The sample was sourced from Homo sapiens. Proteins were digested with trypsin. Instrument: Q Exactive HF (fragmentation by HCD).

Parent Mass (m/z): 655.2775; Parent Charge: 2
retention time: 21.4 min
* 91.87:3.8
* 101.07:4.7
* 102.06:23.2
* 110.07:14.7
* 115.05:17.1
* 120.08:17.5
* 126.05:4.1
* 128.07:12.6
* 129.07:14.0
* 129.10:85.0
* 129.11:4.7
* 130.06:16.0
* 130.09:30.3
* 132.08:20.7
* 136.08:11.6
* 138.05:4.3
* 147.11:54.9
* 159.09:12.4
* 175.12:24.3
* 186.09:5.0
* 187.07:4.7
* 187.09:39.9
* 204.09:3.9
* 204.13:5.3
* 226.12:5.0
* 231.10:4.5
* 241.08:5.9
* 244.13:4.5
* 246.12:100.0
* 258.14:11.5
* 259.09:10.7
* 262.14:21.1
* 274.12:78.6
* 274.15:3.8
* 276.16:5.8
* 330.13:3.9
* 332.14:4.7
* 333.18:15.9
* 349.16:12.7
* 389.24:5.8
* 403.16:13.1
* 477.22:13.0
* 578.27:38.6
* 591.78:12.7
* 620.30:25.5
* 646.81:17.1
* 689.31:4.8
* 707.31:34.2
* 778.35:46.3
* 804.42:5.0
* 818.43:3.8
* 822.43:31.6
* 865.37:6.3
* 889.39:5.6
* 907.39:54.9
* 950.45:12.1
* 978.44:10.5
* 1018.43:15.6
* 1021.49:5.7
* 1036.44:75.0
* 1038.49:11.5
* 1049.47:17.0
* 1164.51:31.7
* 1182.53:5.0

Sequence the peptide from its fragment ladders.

For the precursor at m/z 655.2775 in charge state 2+, the neutral mass is 1308.540 Da.

Reading from the C-terminal end, the y series starts at water plus a proton (19.018):
y1 175.12: +156.10 = R
y2 349.16: +174.04 = C(+71.04)
y3 477.22: +128.06 = Q
y4 578.27: +101.05 = T
y5 707.31: +129.04 = E
y6 778.35: +71.04 = A
y7 907.39: +129.04 = E
y8 1036.44: +129.05 = E
Gap from the last y ion to MH+: 273.11 = a gap that could be C(+71.04) + V, or S + W

b series, read from the N-terminus, starting from a proton (1.007):
b2 274.12: +273.11 = a gap that could be C(+71.04) + V, or S + W
b3 403.16: +129.04 = E

Result: {273.11}EEAETQC[Propionamide]R, incomplete where a mass is shown.

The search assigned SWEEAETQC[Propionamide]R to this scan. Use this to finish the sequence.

273.11: SW, 273.111 by calculation
Its calculated mass is 1308.540 Da, and the precursor gives 1308.540.

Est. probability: 99%
Assignments:
246.12	a2+
274.12	b2+
1036.44	y8+
907.39	y7+
778.35	y6+
578.27	y4+
707.31	y5+
175.12	y1+
102.06	imm E
1018.43	y8-H2O+
403.16	b3+
477.22	y3+
349.16	y2+
159.09	imm W
259.09	internal EE
241.08	internal EE-H2O
689.31	y5-H2O+
101.07	imm Q
332.14	y2-NH3+
231.10	internal ET
330.13	internal EEA